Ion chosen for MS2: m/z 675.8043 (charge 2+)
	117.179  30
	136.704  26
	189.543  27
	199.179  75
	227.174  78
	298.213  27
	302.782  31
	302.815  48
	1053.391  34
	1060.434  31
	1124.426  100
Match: ILAC[Methylthio]DDLDEAAR
Assignment confidence: possible
Fragment ions:
  1053.39 y9
  1124.43 y10
  227.17 b2
  298.21 b3
  199.18 a2

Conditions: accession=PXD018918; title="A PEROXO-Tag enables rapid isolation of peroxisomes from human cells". The sample was prepared from Homo sapiens. Digestion of the proteins employed trypsin. Acquired on Q Exactive HF-X.